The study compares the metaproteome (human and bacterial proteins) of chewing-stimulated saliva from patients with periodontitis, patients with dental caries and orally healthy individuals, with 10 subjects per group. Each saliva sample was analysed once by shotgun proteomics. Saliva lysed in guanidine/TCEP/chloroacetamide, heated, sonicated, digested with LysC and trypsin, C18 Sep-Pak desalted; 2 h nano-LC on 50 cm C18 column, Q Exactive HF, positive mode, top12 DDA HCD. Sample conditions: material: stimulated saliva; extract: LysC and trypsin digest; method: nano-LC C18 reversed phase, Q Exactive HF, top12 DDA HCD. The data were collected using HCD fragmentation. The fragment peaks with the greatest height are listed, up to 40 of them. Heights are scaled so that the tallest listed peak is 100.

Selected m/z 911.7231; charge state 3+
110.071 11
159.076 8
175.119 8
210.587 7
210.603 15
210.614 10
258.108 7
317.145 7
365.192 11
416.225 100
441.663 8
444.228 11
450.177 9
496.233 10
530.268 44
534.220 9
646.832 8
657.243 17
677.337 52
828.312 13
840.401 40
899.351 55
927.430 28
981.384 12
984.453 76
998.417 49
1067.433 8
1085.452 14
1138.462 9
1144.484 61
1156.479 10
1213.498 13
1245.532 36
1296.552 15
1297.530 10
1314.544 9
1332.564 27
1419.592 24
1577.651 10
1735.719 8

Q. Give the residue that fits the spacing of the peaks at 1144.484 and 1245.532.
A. The distance between the peaks is 101.048, which fits the residue mass of threonine (T), 101.048.

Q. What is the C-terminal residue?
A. Arginine, R.

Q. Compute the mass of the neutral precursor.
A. A neutral mass of 2732.147 Da follows from (m/z − 1.00728) × 3.

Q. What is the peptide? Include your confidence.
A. INHMC[Carbamidomethyl]GN[Deamidated]AVSAGTSSTC[Carbamidomethyl]GSYFNPGSR
Assignment confidence: very likely
Competing matches: IN[Deamidated]HMC[Carbamidomethyl]GNAVSAGTSSTC[Carbamidomethyl]GSYFNPGSR, long shot
Too few site-determining ions to place the modification firmly.

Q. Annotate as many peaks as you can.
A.
110.071	H immonium
159.076	internal-SA
175.119	y1
317.145	internal-SAGT
365.192	b3
416.225	y4
441.663	b8-NH3(2+)
450.177	b8(2+)
496.233	b4
530.268	y5
534.220	b10-H2O(2+)
677.337	y6
828.312	b7
840.401	y7
899.351	b8
927.430	y8
981.384	b9-NH3
984.453	y9
998.417	b9
1067.433	b10-H2O
1085.452	b10
1144.484	y10
1156.479	b11
1213.498	b12
1245.532	y11
1296.552	b13-H2O
1297.530	b13-NH3
1314.544	b13
1332.564	y12
1419.592	y13
1577.651	y15
1735.719	y17

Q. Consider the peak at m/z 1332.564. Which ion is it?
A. m/z 1332.564 is labelled y12, which refers to the last 12 residues (STCGSYFNPGSR), charge 1+.